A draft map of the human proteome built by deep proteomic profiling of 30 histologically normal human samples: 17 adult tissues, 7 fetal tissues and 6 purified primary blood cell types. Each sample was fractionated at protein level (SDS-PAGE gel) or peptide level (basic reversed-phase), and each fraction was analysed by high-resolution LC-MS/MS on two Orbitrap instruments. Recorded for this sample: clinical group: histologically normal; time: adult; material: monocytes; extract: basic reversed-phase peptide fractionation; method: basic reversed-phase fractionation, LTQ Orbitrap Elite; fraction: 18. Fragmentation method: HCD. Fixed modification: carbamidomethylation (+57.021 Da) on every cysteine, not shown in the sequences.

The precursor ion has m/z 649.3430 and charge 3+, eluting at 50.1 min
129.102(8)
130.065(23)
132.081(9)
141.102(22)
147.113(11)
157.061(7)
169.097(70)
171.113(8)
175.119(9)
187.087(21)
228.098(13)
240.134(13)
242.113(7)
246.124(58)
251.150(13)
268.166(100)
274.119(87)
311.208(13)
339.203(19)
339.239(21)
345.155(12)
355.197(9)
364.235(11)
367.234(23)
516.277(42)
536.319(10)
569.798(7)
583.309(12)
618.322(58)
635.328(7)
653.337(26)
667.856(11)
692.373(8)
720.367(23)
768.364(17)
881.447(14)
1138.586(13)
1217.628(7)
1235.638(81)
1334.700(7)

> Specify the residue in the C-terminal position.
Lysine, K.

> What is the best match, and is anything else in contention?
#1 SWAPAVVPGSLIDHPSGQK [secure]

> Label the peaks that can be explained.
147.113 -> y1, 516.277 -> y5, 653.337 -> y6, 768.364 -> y7, 881.447 -> y8, 1138.586 -> y11, 569.798 -> y11^2+, 1235.638 -> y12, 618.322 -> y12^2+, 1334.700 -> y13, 667.856 -> y13^2+, 274.119 -> b2, 345.155 -> b3, 129.102 -> y1-H2O, 635.328 -> y6-H2O, 1217.628 -> y12-H2O, 246.124 -> a2, 141.102 -> int(AP-CO), 169.097 -> int(AP), 171.113 -> int(AV), 240.134 -> int(APA), 242.113 -> int(PGS), 268.166 -> int(PAV), 339.203 -> int(APAV), 355.197 -> int(PGSL), 367.234 -> int(PAVV), 583.309 -> int(PGSLID)